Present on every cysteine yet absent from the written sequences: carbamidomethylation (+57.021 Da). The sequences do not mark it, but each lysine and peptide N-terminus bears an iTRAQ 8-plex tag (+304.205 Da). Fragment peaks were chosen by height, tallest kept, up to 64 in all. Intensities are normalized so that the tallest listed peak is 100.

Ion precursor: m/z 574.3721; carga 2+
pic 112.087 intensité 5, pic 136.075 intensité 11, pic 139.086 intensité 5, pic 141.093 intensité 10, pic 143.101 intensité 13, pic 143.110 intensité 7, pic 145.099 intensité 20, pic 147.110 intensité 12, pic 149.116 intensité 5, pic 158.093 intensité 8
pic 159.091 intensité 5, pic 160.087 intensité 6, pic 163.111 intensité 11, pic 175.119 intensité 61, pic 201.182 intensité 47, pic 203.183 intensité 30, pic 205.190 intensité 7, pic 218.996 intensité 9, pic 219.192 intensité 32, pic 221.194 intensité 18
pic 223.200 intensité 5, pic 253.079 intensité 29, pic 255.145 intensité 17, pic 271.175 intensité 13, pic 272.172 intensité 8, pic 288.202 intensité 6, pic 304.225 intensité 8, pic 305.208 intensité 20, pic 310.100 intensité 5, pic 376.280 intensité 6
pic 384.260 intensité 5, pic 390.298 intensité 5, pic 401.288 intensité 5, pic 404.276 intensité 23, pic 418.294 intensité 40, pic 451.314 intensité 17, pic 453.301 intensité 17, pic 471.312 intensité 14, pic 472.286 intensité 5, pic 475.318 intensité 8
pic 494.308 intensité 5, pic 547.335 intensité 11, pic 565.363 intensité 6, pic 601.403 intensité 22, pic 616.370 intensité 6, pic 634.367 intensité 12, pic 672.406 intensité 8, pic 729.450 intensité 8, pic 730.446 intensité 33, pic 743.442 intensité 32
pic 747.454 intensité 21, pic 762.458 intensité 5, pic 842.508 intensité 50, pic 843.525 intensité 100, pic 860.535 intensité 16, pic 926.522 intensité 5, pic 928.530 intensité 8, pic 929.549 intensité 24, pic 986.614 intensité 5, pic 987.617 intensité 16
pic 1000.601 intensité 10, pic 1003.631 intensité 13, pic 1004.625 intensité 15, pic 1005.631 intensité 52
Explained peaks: 112.087 imm R-NH3, 158.093 y1-NH3, 175.119 y1, 271.175 y2-NH3, 288.202 y2, 384.260 y3-NH3, 390.298 a1, 401.288 y3, 418.294 b1, 547.335 b2, 565.363 precursor-H2O²⁺, 601.403 y5, 616.370 b3-H2O, 634.367 b3, 729.450 b4-H2O, 730.446 y6, 747.454 b4, 860.535 b5
First choice: LESLILR [secure, 98%]
Modified residues: only the fixed ones | Elemental formula: C45[13C]7H94N13[15N]O14 | Theoretical neutral mass: 1146.7279 Da | Precursor mass error: +1.5 ppm | Share of listed intensity explained: 27% | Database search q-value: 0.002 | Organism: Penaeus vannamei | Stretches of unproven order: none

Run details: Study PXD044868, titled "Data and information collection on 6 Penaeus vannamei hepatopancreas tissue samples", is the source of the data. Taxonomy: Penaeus vannamei. Sample conditions: material: hepatopancreas; treatment: white spot syndrome virus infection; time: 12 h post infection. The protein sample was treated with trypsin for digestion. Mass spectrometer: Q Exactive HF.